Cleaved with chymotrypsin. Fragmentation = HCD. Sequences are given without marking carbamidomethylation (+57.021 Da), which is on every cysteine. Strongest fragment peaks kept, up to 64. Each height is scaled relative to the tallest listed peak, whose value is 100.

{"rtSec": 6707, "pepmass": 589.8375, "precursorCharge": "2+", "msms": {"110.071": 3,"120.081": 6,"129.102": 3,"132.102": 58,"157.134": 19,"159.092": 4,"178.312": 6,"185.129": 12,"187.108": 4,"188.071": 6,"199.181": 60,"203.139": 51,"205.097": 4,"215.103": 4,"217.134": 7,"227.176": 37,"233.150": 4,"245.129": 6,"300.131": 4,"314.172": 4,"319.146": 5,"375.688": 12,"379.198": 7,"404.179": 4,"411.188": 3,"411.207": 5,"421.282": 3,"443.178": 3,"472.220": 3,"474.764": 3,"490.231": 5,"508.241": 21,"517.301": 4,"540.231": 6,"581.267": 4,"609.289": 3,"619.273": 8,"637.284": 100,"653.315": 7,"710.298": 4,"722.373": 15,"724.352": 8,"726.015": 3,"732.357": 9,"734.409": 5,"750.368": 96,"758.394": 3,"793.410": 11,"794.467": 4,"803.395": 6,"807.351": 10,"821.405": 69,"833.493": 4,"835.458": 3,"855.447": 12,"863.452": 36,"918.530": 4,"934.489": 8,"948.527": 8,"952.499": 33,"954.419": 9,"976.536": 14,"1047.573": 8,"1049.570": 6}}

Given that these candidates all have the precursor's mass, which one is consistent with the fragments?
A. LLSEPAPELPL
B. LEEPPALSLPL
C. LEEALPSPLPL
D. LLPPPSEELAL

Option D. Looking at matched b and y ions, we get 4 for A, 2 for B, 2 for C and 11 for D.

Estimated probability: 99%
Labelled peaks:
132.102  y1
203.139  y2
758.394  y7
855.447  y8
952.499  y9
227.176  b2
421.282  b4
734.409  b7
863.452  b8
976.536  b9
1047.573  b10
185.129  y2-H2O
934.489  y9-H2O
199.181  a2
835.458  a8
314.172  int. ELA
379.198  int. PPPS
411.188  int. PPSE
443.178  int. PSEE
508.241  int. PPPSE
540.231  int. PPSEE
637.284  int. PPPSEE
653.315  int. PPSEEL